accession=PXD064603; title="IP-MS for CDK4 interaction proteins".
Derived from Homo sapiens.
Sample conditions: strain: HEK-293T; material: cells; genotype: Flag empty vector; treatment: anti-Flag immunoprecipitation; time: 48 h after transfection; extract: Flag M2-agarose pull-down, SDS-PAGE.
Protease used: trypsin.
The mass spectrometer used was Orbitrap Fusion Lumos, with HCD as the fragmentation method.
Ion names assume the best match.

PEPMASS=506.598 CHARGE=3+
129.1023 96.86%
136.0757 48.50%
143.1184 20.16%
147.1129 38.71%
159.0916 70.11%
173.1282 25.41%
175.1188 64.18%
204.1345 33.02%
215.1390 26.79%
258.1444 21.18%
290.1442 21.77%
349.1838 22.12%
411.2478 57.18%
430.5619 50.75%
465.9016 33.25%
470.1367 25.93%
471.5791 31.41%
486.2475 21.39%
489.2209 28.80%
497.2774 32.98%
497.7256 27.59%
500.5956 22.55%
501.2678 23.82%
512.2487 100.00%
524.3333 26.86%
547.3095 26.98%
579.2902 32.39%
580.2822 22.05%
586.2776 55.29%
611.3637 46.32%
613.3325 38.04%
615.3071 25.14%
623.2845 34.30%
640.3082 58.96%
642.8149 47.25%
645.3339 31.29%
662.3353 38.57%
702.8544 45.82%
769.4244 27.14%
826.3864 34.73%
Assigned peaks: 129.1023 -> y1-H2O | 430.5619 -> y10(3+) | 702.8544 -> y11(2+) | 147.1129 -> y1 | 662.3353 -> y5 | 613.3325 -> b5 | 645.3339 -> y10(2+) | 547.3095 -> y4 | 500.5956 -> p-H2O(3+) | 580.2822 -> y9-NH3(2+) | 486.2475 -> b8(2+)
Sequence: LDLRDDKDTIE[+57.0215]K (low); alternatively LDLRDDKD[+57.0215]TIEK (very low)
The fragments leave the site open.
Observed mass: 1516.772 Da